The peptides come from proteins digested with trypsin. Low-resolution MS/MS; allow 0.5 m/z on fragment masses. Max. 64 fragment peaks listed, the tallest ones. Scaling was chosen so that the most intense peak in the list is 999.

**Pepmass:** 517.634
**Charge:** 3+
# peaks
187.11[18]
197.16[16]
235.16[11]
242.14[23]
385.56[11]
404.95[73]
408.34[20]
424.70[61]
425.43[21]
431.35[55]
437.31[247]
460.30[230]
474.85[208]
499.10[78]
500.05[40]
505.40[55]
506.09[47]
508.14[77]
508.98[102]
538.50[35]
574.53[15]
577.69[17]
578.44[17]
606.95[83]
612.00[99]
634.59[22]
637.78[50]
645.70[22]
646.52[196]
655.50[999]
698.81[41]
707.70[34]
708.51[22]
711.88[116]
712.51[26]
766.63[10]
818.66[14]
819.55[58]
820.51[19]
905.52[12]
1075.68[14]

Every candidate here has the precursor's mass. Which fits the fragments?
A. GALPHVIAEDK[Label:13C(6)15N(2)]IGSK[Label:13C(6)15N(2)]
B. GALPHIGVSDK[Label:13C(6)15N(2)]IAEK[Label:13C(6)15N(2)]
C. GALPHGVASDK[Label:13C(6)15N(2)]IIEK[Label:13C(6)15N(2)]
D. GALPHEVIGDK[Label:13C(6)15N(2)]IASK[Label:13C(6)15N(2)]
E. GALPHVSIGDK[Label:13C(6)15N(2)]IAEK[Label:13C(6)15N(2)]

Which one? C, GALPHGVASDK[Label:13C(6)15N(2)]IIEK[Label:13C(6)15N(2)]. Ion matches (b and y): 7 for A, 10 for B, 13 for C, 9 for D and 8 for E.

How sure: 0.99
Peak assignments:
242.14  b3
424.70  y7^2
437.31  y12^3
460.30  y8^2
474.85  y13^3
538.50  y10^2
606.95  y11^2
634.59  b13^2
646.52  y5
655.50  y12^2
698.81  b14^2
711.88  y13^2
905.52  b10
1075.68  y10